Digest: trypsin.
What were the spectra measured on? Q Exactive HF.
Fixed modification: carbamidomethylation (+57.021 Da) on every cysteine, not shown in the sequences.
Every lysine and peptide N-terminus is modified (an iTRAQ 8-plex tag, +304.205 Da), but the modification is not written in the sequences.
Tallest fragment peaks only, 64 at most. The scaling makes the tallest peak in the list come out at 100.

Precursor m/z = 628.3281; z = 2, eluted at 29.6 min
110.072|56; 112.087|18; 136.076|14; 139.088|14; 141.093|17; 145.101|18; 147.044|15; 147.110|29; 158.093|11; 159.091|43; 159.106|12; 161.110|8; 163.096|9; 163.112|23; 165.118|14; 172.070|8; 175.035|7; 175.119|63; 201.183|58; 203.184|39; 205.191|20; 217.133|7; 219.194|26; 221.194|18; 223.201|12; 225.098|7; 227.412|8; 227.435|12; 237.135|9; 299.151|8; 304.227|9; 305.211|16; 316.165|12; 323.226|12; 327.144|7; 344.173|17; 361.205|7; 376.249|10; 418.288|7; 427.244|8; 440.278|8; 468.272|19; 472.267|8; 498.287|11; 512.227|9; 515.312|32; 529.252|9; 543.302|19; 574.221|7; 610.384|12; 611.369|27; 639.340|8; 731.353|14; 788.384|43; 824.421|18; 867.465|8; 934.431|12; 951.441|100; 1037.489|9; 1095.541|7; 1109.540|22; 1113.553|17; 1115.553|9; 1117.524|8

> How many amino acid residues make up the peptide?
Its length is 8 residues.

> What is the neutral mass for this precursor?
1254.642 Da [(m/z − 1.00728) × 2].

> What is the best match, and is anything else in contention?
{"YGNANAWR": 0.99}

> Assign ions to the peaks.
112.09 is Imm-R-17 | 136.08 is Imm-Y | 158.09 is y1-17 | 159.09 is Imm-W | 175.12 is y1 | 305.21 is intact tag | 344.17 is y2-17 | 361.21 is y2 | 440.28 is a1 | 468.27 is b1 | 529.25 is y4-17 | 639.34 is b3 | 731.35 is y6 | 788.38 is y7 | 824.42 is b5

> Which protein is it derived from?
Serine/threonine-protein phosphatase (A0A8C2R9Y3), residues 143 to 150; the same sequence is also encoded elsewhere (other genes: 3).

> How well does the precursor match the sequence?
The calculated m/z is 628.3279, so the error is +0.3 ppm.

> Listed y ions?
y1, y2, y6 and y7.